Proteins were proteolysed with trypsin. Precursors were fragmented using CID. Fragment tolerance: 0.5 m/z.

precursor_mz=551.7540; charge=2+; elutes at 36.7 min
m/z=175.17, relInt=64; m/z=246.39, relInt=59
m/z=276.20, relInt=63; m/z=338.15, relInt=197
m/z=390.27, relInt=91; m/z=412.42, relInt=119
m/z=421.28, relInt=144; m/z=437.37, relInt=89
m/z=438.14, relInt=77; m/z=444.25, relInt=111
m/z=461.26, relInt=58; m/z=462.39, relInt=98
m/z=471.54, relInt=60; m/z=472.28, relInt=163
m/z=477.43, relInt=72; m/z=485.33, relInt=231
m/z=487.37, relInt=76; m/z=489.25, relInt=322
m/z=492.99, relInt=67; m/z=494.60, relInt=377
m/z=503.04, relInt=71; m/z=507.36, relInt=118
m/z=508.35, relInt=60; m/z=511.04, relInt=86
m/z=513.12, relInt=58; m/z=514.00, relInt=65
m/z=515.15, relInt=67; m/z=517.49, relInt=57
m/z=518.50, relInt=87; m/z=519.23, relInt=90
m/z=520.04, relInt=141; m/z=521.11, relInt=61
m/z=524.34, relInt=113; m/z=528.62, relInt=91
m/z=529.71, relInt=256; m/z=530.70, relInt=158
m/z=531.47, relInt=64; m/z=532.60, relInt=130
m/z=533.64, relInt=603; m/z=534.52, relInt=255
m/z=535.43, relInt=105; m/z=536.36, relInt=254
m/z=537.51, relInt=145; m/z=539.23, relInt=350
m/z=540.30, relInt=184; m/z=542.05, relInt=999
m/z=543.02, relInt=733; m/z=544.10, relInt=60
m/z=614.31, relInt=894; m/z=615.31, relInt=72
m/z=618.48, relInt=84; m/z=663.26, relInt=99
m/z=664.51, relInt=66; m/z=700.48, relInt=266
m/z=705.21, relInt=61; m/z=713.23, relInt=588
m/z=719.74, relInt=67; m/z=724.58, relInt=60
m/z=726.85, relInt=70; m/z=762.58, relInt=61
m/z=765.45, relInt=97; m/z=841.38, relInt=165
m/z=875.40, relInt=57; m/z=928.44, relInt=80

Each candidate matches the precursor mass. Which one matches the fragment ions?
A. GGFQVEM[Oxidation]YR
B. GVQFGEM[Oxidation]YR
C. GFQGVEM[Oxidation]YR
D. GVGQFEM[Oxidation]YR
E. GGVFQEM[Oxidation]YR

Final answer: A, GGFQVEM[Oxidation]YR. Matched fragment ions of the b and y series: 13 for A, 8 for B, 10 for C, 8 for D and 9 for E.

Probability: 99%
Annotated peaks:
175.17	y1
338.15	y2
485.33	y3
614.31	y4
713.23	y5
841.38	y6
421.28	y6 2+
494.60	y7 2+
390.27	b4
489.25	b5
765.45	b7
928.44	b8
472.28	b5-NH3
461.26	a5
615.31	y4 isotope